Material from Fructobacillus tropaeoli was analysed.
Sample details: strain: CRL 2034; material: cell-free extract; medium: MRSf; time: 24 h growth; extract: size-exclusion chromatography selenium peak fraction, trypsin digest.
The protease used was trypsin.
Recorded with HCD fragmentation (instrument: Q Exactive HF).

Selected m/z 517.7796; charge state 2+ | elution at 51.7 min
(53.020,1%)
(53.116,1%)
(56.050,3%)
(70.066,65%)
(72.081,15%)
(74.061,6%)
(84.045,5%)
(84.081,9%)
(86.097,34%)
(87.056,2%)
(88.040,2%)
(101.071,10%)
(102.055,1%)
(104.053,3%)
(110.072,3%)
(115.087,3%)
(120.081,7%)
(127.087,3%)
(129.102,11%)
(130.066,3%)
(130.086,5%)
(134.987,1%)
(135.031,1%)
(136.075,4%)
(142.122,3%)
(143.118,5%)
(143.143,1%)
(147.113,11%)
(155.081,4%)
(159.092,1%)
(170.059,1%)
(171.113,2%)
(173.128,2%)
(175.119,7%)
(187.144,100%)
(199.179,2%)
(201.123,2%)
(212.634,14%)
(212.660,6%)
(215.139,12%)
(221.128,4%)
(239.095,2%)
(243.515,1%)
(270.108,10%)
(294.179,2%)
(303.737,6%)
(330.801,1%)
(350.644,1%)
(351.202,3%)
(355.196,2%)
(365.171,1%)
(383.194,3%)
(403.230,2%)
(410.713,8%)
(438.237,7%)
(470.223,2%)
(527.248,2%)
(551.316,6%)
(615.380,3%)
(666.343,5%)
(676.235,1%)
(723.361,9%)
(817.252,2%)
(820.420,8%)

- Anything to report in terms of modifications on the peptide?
  The answer is no.

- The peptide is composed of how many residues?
  A total of 10 residues.

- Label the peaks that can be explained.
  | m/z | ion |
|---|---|
| 147.113 | y1 |
| 294.179 | y2 |
| 351.202 | y3 |
| 438.237 | y4 |
| 551.316 | y5 |
| 666.343 | y6 |
| 723.361 | y7 |
| 820.420 | y8 |
| 410.713 | y8++ |
| 215.139 | b2 |
| 129.102 | y1-H2O |
| 130.086 | y1-NH3 |
| 74.061 | a1 |
| 187.144 | a2 |
| 127.087 | PG-CO internal |
| 155.081 | PG internal |
| 173.128 | LS-CO internal |
| 201.123 | LS internal |
| 270.108 | PGD internal |
| 383.194 | IPGD internal |
| 470.223 | PGDLS internal |
| 527.248 | PGDLSG internal |
| 70.066 | imm P |
| 84.081 | imm K-NH3 |
| 86.097 | imm L/I |
| 88.040 | imm D |
| 120.081 | imm F |

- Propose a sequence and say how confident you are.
  TIPGDLSGFK
Match confidence: very strong